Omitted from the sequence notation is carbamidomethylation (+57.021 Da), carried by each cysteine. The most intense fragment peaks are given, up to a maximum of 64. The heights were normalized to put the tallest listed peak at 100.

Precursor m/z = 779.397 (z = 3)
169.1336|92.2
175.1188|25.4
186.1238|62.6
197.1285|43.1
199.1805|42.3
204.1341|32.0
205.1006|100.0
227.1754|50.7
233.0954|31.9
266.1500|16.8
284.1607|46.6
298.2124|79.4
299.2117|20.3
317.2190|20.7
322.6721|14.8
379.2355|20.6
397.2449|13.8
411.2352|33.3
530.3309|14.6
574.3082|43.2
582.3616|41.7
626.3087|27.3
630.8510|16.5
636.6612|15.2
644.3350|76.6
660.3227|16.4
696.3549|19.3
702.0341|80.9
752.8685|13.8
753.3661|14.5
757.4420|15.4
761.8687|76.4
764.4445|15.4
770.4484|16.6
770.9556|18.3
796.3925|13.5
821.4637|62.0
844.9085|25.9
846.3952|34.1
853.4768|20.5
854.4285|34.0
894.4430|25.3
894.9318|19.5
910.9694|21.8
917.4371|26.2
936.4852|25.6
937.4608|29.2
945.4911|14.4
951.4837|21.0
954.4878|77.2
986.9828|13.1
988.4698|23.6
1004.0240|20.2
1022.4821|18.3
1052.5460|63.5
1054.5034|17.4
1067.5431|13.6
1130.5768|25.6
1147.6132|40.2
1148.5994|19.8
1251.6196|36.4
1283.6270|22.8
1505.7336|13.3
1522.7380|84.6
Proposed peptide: TMPVSLGKPSSPSMDGPHNVLGK
Confidence: almost certain, 99%
Chemical formula: C100H166N28O32S2 | Matched intensity: 59% | Backbone bonds with an ion: 14 of 22 | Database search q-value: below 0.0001 | Species: Frankia alni | Neutral mass: 2335.169 Da
Identified fragments: y(2) (204.1341), y(3) (317.2190), y(5) (530.3309), y(7) (764.4445), y(8) (821.4637), y(8)(2+) (411.2352), y(9) (936.4852), y(10) (1067.5431), y(12) (1251.6196), y(12)(2+) (626.3087), y(15) (1522.7380), y(15)(2+) (761.8687), y(17)(2+) (854.4285), y(18)(2+) (910.9694), y(19)(2+) (954.4878), y(20)(2+) (1004.0240), y(21)(2+) (1052.5460), y(21)(3+) (702.0341), b(2) (233.0954), y(2)-H2O (186.1238), y(15)-H2O(2+) (752.8685), y(19)-H2O(2+) (945.4911), b(18)-H2O(2+) (894.9318), a(2) (205.1006), int(PV-CO) (169.1336), int(PV) (197.1285), int(PVS-H2O) (266.1500), int(PVS) (284.1607), int(PVSL) (397.2449), int(PVSLGK) (582.3616), y(15)-H2O(2+) 13C (753.3661)

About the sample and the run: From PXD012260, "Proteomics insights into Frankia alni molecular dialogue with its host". Species of origin: Frankia alni ACN14a. Sample conditions: strain: ACN14a. Protein digestion was performed with trypsin. The data come from Q Exactive.